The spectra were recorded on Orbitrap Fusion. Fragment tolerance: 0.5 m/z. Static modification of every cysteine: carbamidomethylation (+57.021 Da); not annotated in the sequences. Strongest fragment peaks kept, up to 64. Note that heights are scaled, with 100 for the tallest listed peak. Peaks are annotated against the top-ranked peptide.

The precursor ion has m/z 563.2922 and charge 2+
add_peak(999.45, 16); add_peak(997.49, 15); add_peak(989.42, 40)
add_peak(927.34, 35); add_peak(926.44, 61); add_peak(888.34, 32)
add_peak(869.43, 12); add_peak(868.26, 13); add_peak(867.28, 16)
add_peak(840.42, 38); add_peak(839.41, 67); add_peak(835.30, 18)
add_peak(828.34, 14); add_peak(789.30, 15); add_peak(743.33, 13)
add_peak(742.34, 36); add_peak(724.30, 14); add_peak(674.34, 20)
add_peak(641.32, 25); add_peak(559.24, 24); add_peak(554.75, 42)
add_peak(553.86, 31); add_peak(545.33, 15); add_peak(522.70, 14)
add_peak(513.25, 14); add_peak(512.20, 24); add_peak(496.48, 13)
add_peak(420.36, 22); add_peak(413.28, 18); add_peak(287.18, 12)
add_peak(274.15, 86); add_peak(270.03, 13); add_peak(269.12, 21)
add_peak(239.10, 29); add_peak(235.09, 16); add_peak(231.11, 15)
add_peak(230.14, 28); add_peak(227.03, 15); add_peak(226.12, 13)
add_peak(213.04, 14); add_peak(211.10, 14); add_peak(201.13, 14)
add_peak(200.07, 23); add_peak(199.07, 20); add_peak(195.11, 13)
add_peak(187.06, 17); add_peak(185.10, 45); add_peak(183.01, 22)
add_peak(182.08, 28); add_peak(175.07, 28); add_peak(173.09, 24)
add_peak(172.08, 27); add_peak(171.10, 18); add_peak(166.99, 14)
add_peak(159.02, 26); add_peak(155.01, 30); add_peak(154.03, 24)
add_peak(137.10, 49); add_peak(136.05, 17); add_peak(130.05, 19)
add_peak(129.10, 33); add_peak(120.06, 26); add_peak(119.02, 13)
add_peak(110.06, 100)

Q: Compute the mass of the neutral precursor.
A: M = (m/z − 1.00728) × 2 = 1124.570 Da.

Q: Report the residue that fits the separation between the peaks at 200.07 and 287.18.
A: The two peaks differ by 87.11; this matches serine (S), residue mass 87.03.

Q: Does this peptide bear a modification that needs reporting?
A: Yes; a heavy SILAC label on R10.

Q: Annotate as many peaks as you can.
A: 166.99 = y1-H2O+, 172.08 = a2+, 182.08 = b2-H2O+, 185.10 = y1+, 200.07 = b2+, 269.12 = b3-H2O+, 287.18 = b3+, 413.28 = y3+, 420.36 = y7++, 512.20 = y4+, 554.75 = prec-H2O++, 641.32 = y5+, 742.34 = y6+, 743.33 = y6+ M+1, 839.41 = y7+, 840.42 = y7+ M+1, 926.44 = y8+, 927.34 = y8+ M+1, 997.49 = y9+

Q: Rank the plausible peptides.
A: QASPTEVVER[Label:13C(6)15N(4)] [99%]

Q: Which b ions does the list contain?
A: b2 and b3.

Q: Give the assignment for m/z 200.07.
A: That peak, m/z 200.07, is b2+: the first 2 residues (QA), charge 1+.

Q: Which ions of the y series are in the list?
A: y1, y3, y4, y5, y6, y7, y8 and y9.

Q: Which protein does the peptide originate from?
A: Pumilio homolog 2 (PUM2, Q8TB72), residues 180 to 189.